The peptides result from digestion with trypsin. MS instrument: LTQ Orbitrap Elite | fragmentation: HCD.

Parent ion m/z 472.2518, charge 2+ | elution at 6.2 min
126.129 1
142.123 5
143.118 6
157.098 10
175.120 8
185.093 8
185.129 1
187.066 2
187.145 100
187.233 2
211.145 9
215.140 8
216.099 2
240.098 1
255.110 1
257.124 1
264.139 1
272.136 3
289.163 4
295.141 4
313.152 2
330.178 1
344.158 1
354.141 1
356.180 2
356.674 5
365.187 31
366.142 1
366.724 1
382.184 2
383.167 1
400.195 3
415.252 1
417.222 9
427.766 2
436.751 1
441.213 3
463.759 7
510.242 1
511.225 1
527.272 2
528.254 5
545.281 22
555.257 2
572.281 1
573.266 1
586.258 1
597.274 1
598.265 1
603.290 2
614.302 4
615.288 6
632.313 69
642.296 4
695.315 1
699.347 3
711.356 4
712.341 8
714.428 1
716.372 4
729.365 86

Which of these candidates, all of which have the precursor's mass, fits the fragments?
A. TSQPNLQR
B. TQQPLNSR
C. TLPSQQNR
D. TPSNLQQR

C fits best.

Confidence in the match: 99%
What each peak is: 187.145 [a2], 729.365 [y6], 632.313 [y5], 365.187 [y6++], 545.281 [y4], 157.098 [PS-CO internal], 211.145 [LP internal], 417.222 [y3], 712.341 [y6-NH3], 175.120 [y1], 215.140 [b2], 185.093 [PS internal], 615.288 [y5-NH3], 528.254 [y4-NH3], 356.674 [y6-NH3++], 614.302 [y5-H2O], 711.356 [y6-H2O], 295.141 [PSQ-H2O internal], 289.163 [y2], 400.195 [y3-NH3], 441.213 [PSQQ internal], 272.136 [y2-NH3], 313.152 [PSQ internal], 527.272 [y4-H2O], 216.099 [SQ internal], 555.257 [PSQQN internal], 356.180 [y6-H2O++], 344.158 [SQQ internal], 257.124 [QQ internal]